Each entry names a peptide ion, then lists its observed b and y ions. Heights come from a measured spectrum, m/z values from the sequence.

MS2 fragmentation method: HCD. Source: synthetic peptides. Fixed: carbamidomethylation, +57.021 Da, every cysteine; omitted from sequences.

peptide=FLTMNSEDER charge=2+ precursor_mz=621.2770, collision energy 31
175.1190; 25% [y1+]
261.1598; 32% [b2+]
304.1616; 38% [y2+]
362.2074; 15% [b3+]
419.1885; 7% [y3+]
548.2311; 4% [y4+]
635.2631; 21% [y5+]
749.3060; 56% [y6+]
823.3655; 3% [b7+]
880.3465; 38% [y7+]
981.3942; 100% [y8+]
1094.4783; 4% [y9+]

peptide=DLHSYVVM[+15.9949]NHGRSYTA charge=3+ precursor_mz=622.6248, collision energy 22
366.1772; 56% [b3+]
453.2092; 11% [b4+]
606.7770; 11% [b10++]
625.8010; 11% [y11++]
654.3206; 22% [y6+]
707.3326; 33% [y12++]
750.8486; 100% [y13++]
819.3781; 22% [y14++]

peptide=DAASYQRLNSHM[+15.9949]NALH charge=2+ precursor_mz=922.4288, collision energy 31
156.0768; 100% [y1+]
187.0713; 9% [b2+]
258.1085; 6% [b3+]
269.1608; 28% [y2+]
340.1979; 9% [y3+]
345.1405; 4% [b4+]
454.2408; 13% [y4+]
601.2762; 9% [y5+]
622.2944; 15% [b11++]
695.8121; 19% [b12++]
738.3351; 4% [y6+]
752.8335; 57% [b13++]
788.3521; 92% [b14++]
792.3635; 11% [b7+]
793.8782; 4% [y13++]
825.3672; 4% [y7+]
844.8941; 43% [b15++]
864.9153; 13% [y15++]
905.4476; 11% [b8+]
939.4102; 4% [y8+]
1019.4905; 15% [b9+]
1052.4941; 2% [y9+]
1106.5225; 13% [b10+]
1243.5814; 17% [b11+]
1390.6168; 4% [b12+]
1504.6598; 2% [b13+]
1575.6969; 4% [b14+]
1688.7809; 6% [b15+]